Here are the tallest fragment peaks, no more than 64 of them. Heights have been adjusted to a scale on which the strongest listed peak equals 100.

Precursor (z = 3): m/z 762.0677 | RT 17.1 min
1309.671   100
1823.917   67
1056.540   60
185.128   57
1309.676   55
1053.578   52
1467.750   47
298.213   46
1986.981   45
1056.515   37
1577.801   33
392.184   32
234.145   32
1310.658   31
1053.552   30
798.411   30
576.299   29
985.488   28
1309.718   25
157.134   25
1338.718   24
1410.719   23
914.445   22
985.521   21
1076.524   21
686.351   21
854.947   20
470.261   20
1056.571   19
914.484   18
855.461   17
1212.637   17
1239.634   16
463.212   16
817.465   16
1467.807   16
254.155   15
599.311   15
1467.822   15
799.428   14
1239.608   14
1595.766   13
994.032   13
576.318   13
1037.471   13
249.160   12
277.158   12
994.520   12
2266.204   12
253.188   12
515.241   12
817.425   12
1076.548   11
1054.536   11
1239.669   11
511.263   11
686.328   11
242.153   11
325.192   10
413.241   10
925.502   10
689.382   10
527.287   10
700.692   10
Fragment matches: 234.145 y2+, 599.311 y5+, 686.351 y6+, 799.428 y7+, 914.445 y8+, 985.488 y9+, 1056.540 y10+, 1212.637 y12+, 1309.676 y13+, 1410.719 y14+, 1467.750 y15+, 798.411 y16++, 854.947 y17++, 1823.917 y18+, 1986.981 y19+, 700.692 y20+++, 185.128 b2+, 298.213 b3+, 576.299 b5+, 689.382 b6+, 1577.801 y16-H2O+, 1054.536 b10-H2O+, 157.134 a2+, 392.184 internal LYD
Sequence: LALYDLQGTPGVAADLSHIDSK (confidence 99%)
Modifications: none | Chemical formula: C101H162N26O34 | Calculated mass: 2283.1747 Da | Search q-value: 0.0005 | Observed mass: 2283.181 Da | Order taken from the database: L1-A2, G11-V12, H18-D20, S21-K22

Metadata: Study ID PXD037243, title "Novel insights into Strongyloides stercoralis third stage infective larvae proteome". The sample was taken from Strongyloides stercoralis. Sample details: material: infective third-stage larvae (iL3); time: 3 days agar plate culture; extract: RapiGest SF in TEAB lysate, tryptic digest. The proteins had been digested by trypsin. The instrument in this experiment was TripleTOF 5600.